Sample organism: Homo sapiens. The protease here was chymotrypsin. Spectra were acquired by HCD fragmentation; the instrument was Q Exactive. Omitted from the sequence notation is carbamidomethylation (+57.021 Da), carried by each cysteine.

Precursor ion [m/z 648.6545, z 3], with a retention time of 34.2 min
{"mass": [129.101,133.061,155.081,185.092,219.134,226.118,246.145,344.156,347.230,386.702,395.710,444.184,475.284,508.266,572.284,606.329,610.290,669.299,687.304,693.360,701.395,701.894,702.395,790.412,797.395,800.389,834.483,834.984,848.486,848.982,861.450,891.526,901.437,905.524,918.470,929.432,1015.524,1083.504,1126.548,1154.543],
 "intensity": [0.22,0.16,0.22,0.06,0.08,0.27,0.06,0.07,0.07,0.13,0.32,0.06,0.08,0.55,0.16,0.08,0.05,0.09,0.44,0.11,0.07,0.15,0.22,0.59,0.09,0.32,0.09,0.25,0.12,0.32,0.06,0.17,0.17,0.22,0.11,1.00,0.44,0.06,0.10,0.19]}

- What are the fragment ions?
  219.134	y2+ +SL
347.230	y3+ +K
475.284	y5+ +GA
606.329	y6+ +M
693.360	y7+ +S
790.412	y8+ +P
395.710	y8++
861.450	y9+ +A
918.470	y10+ +G
1015.524	y11+ +P
508.266	y11++
572.284	b5+
687.304	b6+ +D
344.156	b6++
800.389	b7+ +L
929.432	b8+ +E
1083.504	b10+ +PG
1154.543	b11+ +A
386.702	y8-H2O++
901.437	y10-NH3+
1126.548	y12-H2O+
155.081	b2-H2O+
669.299	b6-H2O+
185.092	int PS
226.118	int PGA

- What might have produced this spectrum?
  TARDQDLEPGAPSMGAKSL 0.99

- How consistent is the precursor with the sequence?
  We calculate m/z 648.6546, so the error is -0.1 ppm.

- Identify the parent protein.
  Bifunctional glutamate/proline--tRNA ligase (EPRS1, P07814), residues 1461 to 1479.